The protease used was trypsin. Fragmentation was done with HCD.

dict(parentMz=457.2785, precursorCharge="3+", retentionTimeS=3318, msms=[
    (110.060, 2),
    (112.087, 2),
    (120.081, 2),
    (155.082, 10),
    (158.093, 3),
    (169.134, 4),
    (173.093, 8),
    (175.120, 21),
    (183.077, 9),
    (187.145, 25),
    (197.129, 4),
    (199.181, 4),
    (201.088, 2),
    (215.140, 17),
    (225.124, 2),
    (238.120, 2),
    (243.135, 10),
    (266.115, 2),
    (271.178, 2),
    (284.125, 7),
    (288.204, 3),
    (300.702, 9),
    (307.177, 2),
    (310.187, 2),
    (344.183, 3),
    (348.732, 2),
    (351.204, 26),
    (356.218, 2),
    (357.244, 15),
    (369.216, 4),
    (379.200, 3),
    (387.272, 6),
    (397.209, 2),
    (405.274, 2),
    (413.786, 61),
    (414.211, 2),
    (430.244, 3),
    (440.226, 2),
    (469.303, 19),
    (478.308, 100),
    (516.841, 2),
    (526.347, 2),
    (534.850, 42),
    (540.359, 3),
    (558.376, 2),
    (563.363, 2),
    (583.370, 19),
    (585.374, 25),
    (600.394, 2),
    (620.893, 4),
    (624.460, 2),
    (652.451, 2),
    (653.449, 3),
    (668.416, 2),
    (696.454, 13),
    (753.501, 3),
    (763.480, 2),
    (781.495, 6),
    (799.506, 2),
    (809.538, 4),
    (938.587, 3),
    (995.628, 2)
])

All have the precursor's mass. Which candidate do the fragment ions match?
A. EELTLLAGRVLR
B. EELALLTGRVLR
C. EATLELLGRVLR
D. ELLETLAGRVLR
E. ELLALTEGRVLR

(C)
Tally of matched b and y ions: 6 for A, 6 for B, 12 for C, 8 for D and 8 for E.

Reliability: 0.99
Ions assigned:
112.087: immonium R-NH3
158.093: y(1)-NH3
173.093: a(2)
175.120: y(1)
183.077: b(2)-H2O
187.145: internal TL-CO
197.129: internal TL-H2O
201.088: b(2)
215.140: internal TL
225.124: internal LE-H2O
243.135: internal LE
271.178: y(2)-NH3
284.125: b(3)-H2O
288.204: y(2)
300.702: y(5)++
344.183: internal TLE
348.732: y(6)-NH3++
356.218: internal LEL
357.244: y(6)++
387.272: y(3)
397.209: b(4)-H2O
405.274: y(7)-NH3++
413.786: y(7)++
469.303: y(8)-H2O++
478.308: y(8)++
526.347: y(4)-NH3
534.850: y(9)++
583.370: y(5)-NH3
585.374: y(10)++
600.394: y(5)
620.893: y(11)++
696.454: y(6)-NH3
809.538: y(7)-NH3
938.587: y(8)-NH3